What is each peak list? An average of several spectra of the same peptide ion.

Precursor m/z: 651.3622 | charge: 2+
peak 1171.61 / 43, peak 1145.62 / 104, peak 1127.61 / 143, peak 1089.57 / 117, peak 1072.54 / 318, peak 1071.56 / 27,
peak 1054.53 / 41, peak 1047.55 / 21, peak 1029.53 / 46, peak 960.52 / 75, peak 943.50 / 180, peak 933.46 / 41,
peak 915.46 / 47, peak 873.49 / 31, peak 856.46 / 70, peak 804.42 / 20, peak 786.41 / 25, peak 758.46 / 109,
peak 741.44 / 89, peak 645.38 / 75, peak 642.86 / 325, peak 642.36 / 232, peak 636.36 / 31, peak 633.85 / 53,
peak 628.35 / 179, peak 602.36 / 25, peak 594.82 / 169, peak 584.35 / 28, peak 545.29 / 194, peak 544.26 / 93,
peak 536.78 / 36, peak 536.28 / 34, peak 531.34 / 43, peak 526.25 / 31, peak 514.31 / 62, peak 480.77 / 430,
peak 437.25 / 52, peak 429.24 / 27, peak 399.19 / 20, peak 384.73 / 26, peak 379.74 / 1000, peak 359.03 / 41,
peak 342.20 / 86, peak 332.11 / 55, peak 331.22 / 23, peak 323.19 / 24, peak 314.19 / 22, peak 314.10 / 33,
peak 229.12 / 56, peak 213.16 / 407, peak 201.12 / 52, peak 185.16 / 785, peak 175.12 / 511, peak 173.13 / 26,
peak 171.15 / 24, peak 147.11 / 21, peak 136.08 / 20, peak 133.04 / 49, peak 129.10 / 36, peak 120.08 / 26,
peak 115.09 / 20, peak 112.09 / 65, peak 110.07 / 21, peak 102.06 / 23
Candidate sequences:
1. LVESDINSLRR (0.50)
2. LVESDINSIRR (0.50)
Matched peaks, taking the likeliest candidate:
peak 1171.61 / 43 "y10-NH3", peak 1145.62 / 104 "?", peak 1127.61 / 143 "b10", peak 1089.57 / 117 "y9", peak 1072.54 / 318 "y9-NH3", peak 1071.56 / 27 "y9-H2O",
peak 1054.53 / 41 "?", peak 1047.55 / 21 "?", peak 1029.53 / 46 "?", peak 960.52 / 75 "y8", peak 943.50 / 180 "y8-NH3", peak 933.46 / 41 "?",
peak 915.46 / 47 "?", peak 873.49 / 31 "y7", peak 856.46 / 70 "y7-NH3", peak 804.42 / 20 "?", peak 786.41 / 25 "?", peak 758.46 / 109 "y6",
peak 741.44 / 89 "y6-NH3", peak 645.38 / 75 "y5", peak 642.86 / 325 "precursor-NH3 2+", peak 642.36 / 232 "precursor-H2O 2+", peak 636.36 / 31 "?", peak 633.85 / 53 "?",
peak 628.35 / 179 "y5-NH3", peak 602.36 / 25 "?", peak 594.82 / 169 "y10 2+", peak 584.35 / 28 "?", peak 545.29 / 194 "y9 2+", peak 544.26 / 93 "b5",
peak 536.78 / 36 "y9-H2O 2+ isotope", peak 536.28 / 34 "y9-H2O 2+", peak 531.34 / 43 "y4", peak 526.25 / 31 "b5-H2O", peak 514.31 / 62 "y4-NH3", peak 480.77 / 430 "y8 2+",
peak 437.25 / 52 "y7 2+", peak 429.24 / 27 "b4", peak 399.19 / 20 "?", peak 384.73 / 26 "?", peak 379.74 / 1000 "y6 2+", peak 359.03 / 41 "?",
peak 342.20 / 86 "b3", peak 332.11 / 55 "internal-ESD", peak 331.22 / 23 "y2", peak 323.19 / 24 "y5 2+", peak 314.19 / 22 "y2-NH3", peak 314.10 / 33 "internal-ESD-H2O",
peak 229.12 / 56 "internal-VE", peak 213.16 / 407 "b2", peak 201.12 / 52 "internal-SL", peak 185.16 / 785 "a2", peak 175.12 / 511 "y1", peak 173.13 / 26 "internal-SL-CO",
peak 171.15 / 24 "?", peak 147.11 / 21 "?", peak 136.08 / 20 "?", peak 133.04 / 49 "?", peak 129.10 / 36 "?", peak 120.08 / 26 "?",
peak 115.09 / 20 "?", peak 112.09 / 65 "imm R-NH3", peak 110.07 / 21 "?", peak 102.06 / 23 "imm E"

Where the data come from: Source species: Homo sapiens. Fragmentation technique: HCD.